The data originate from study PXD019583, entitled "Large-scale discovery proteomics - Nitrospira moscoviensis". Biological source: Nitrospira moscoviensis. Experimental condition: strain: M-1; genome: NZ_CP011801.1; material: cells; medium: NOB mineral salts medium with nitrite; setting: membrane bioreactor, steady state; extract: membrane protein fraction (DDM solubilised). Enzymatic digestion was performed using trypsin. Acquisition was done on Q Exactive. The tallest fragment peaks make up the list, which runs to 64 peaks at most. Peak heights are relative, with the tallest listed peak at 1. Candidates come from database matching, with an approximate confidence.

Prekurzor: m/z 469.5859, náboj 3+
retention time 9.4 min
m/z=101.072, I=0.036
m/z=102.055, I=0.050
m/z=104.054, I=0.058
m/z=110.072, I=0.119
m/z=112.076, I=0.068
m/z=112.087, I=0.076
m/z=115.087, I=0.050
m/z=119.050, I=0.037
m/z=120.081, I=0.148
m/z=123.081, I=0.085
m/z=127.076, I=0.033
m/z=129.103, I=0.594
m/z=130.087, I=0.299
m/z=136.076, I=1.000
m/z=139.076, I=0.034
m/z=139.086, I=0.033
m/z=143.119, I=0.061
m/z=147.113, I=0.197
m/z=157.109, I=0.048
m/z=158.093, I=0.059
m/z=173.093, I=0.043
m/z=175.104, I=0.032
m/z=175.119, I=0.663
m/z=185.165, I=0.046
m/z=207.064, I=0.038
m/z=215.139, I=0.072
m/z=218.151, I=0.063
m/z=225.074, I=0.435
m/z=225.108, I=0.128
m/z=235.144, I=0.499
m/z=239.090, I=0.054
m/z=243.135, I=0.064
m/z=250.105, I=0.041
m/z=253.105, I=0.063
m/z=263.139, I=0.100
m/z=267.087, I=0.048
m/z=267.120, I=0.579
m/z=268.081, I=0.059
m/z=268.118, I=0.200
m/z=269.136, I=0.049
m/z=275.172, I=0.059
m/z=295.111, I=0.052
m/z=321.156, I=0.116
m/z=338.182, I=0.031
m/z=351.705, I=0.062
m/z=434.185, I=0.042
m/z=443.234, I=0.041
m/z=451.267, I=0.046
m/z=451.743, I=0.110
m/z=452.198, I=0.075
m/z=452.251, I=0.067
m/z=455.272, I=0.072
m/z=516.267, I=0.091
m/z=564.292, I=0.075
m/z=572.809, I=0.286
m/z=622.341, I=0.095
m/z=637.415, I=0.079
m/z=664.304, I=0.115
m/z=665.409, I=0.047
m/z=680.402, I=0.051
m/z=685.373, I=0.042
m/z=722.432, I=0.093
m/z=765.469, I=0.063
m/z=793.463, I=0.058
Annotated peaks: y1 +R at 175.12, y5 2+ at 351.71, y7 2+ +AE at 451.74, y8 2+ +E at 516.27, y9 2+ +L at 572.81, y10 2+ +V at 622.34, b2 +YV at 263.14, y1-H2O at 157.11, y1-NH3 at 158.09, y3-NH3 at 443.23, y5-NH3 at 685.37, y9-NH3 2+ at 564.29, a2 at 235.14, Imm-E at 102.06, Imm-R-NH3 at 112.09, Imm-Y at 136.08
Top candidate: YVLEAEKNRER, near certain
Modified residues: none
Calculated mass: 1405.7314 Da
Error: +3.2 ppm
Backbone bonds with an ion: 6 of 10
From protein: Enolase (eno, A0A0K2GFS9)
Stretches of unproven order: A5-E6, K7-E10